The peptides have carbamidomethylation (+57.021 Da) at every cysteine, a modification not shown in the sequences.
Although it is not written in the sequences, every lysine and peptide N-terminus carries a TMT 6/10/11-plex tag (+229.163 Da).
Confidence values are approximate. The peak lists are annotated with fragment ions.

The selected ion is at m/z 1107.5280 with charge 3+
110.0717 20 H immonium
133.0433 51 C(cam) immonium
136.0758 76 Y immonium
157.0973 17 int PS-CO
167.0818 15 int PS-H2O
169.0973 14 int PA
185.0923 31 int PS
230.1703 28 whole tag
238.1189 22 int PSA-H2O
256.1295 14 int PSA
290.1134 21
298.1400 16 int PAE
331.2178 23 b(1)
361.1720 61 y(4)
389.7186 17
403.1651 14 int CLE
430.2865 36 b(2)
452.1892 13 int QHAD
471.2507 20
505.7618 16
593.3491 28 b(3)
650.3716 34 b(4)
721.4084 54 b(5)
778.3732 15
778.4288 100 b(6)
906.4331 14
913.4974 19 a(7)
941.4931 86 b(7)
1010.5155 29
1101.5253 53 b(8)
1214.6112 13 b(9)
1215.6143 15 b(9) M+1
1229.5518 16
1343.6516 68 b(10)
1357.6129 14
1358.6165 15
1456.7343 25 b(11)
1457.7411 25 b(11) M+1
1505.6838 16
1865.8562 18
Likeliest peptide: TVYGAGYCLELPAETELHQHADQFPSAS
ID confidence: very likely, 90%
PTMs: only the fixed ones | Elemental formula: C144[13C]4H219N36[15N]O48S | Calculated mass: 3319.5658 Da | Mass error: -1.1 ppm | Intensity explained: 82% | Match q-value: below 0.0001 | Protein match: DNA-binding dual master transcriptional regulator RpaA (rpaA, Q31S42) | Residues: 222-249 | Taxon: Synechococcus elongatus | Neutral mass: 3319.562 Da

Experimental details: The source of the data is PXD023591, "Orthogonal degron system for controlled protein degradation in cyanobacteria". The sample derives from Synechococcus elongatus PCC 7942 = FACHB-805. The digesting enzyme was trypsin.